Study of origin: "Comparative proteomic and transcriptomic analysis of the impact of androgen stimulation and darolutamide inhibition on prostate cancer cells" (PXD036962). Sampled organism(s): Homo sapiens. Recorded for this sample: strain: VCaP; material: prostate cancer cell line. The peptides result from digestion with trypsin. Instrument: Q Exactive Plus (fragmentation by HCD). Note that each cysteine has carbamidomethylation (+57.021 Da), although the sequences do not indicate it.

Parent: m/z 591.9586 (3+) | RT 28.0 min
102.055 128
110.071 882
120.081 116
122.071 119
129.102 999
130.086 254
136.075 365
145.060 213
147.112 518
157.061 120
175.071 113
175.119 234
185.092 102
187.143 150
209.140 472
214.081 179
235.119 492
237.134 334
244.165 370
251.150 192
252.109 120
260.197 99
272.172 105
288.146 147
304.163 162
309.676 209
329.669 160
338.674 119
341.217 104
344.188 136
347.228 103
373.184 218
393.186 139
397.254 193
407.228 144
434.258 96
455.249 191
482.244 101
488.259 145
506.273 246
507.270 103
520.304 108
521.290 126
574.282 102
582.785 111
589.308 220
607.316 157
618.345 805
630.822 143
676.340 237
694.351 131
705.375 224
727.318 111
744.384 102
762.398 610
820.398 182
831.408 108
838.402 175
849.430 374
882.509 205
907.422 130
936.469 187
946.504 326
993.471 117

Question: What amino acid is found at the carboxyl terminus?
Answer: Lysine, symbol K.

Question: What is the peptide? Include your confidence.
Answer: HPASLTSSGSSGSPSSSIK
Reliability: very high, 99%

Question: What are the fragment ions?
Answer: 110.071 [immonium H], 129.102 [y1-18], 130.086 [y1-17], 145.060 [int(SG)], 147.112 [y1], 157.061 [int(SS-18)], 175.071 [int(SS)], 185.092 [int(SP)], 235.119 [b2], 260.197 [y2], 288.146 [b3-18], 304.163 [b6^2+], 309.676 [y6^2+], 338.674 [b7-18^2+], 344.188 [y7-18^2+], 347.228 [y3], 393.186 [b4], 434.258 [y4], 488.259 [b5-18], 506.273 [b5], 521.290 [y5], 589.308 [b6-18], 607.316 [b6], 618.345 [y6], 676.340 [b7-18], 694.351 [b7], 705.375 [y7], 744.384 [y8-18], 762.398 [y8], 820.398 [b9-18], 838.402 [b9], 849.430 [y9], 907.422 [b10-18], 936.469 [y10]

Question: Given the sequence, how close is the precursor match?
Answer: A theoretical m/z of 591.9586 puts the error at -0.1 ppm.

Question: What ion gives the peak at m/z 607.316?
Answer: The identity of the m/z 607.316 peak is b6: the first 6 residues (HPASLT), charge 1+.